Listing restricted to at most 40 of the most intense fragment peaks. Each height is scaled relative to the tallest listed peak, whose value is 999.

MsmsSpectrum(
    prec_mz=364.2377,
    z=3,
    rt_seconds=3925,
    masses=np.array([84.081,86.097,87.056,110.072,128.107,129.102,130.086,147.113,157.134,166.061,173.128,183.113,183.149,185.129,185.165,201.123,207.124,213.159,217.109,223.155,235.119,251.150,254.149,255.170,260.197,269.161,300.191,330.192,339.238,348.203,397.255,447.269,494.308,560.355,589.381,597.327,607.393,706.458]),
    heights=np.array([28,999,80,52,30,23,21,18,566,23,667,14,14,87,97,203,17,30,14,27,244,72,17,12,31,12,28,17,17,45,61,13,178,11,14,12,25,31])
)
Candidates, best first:
#1 ALSLVLPHLK (0.98)
Mods: none
Molecular formula: C52H91N13O12
Mass error: +0.2 ppm
Taxon: Priestia megaterium
Precursor neutral mass: 1089.691 Da
Peak identities:
- 86.097: immonium L/I
- 173.128: LS-CO internal
- 157.134: a2
- 235.119: PH internal
- 201.123: LS internal
- 494.308: y4
- 185.165: LV-CO internal
- 185.129: b2
- 251.150: HL internal
- 397.255: y3
- 110.072: immonium H
- 348.203: LPH internal
- 260.197: y2
- 706.458: y6
- 213.159: LV internal
- 300.191: SLV internal
- 84.081: immonium K-NH3
- 223.155: HL-CO internal
- 607.393: y5
- 129.102: y1-H2O
- 130.086: y1-NH3
- 147.113: y1
- 254.149: b3-H2O
- 207.124: PH-CO internal
- 183.113: LS-H2O internal
- 447.269: VLPH internal

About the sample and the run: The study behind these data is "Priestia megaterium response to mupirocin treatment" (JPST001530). The biological material was derived from Priestia megaterium NBRC 15308 = ATCC 14581. Sample conditions: strain: NBRC 15308 (ATCC 14581). The protease here was trypsin. Instrument for these spectra: Q Exactive.